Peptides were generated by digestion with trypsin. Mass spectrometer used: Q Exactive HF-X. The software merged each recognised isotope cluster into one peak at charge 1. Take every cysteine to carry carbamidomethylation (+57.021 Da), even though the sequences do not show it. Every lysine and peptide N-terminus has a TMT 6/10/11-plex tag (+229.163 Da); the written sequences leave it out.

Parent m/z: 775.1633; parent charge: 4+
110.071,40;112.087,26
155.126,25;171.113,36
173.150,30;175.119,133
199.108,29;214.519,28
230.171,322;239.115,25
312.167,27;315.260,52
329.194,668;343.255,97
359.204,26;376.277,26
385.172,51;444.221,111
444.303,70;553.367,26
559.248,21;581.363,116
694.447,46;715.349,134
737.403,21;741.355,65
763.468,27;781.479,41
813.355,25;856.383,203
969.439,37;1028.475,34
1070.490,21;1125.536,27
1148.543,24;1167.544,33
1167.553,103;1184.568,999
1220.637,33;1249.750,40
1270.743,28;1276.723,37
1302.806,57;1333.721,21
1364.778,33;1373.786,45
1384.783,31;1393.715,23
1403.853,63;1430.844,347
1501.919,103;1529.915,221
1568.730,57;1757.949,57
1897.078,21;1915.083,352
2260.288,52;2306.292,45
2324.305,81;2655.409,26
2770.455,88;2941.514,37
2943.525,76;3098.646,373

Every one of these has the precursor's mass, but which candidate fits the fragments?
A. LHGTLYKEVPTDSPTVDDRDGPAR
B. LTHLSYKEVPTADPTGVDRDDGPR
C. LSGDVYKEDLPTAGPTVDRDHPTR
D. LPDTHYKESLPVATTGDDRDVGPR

B, LTHLSYKEVPTADPTGVDRDDGPR.

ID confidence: very strong
Identified fragments:
1184.568,y11
329.194,y3
1430.844,b8
230.171,tag ion
1529.915,b9
715.349,y6
175.119,y1
581.363,b3
444.221,y4
1501.919,a9
343.255,b1
444.303,b2
1568.730,y15
315.260,a1
385.172,int. PTAD
694.447,b4
781.479,b5
110.071,imm(H)
969.439,y9-17
171.113,int. PT-28
1167.544,y11-17
199.108,int. PT
312.167,y3-17
763.468,b5-18
112.087,imm(R-17)
553.367,a3
813.355,y7-17
239.115,int. TH
1070.490,y10-17
737.403,int. SYKE
559.248,y5